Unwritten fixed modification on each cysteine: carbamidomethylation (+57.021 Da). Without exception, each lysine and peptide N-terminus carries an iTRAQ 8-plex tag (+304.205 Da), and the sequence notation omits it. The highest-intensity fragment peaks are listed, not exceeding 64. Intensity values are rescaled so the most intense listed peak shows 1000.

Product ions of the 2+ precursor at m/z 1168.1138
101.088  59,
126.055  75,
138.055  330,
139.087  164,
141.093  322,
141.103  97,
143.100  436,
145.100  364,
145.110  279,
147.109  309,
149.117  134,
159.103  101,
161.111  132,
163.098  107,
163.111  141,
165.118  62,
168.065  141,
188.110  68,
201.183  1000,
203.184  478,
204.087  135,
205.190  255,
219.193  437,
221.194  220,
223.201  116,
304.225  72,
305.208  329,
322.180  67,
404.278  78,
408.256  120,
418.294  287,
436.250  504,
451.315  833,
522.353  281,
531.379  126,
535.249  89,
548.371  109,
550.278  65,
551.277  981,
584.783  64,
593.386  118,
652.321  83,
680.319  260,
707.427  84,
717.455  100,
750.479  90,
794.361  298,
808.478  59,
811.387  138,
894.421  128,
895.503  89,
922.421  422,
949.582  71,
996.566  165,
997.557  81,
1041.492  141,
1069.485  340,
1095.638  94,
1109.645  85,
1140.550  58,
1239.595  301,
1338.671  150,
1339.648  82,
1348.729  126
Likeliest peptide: unidentified

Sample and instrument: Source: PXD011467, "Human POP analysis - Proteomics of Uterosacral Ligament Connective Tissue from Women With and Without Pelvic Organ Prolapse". Sample from Homo sapiens. The study looks for proteins that differ in uterosacral ligament connective tissue between women with pelvic organ prolapse and control women. Tissue from four prolapse patients and four controls was labelled with iTRAQ, and the labelled samples were pooled and analysed together; candidates were checked by western blot. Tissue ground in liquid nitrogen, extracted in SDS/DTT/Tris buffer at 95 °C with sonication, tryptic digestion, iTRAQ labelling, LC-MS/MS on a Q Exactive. Sample details: material: uterosacral ligament connective tissue. The digest was prepared with trypsin. Which instrument? Q Exactive.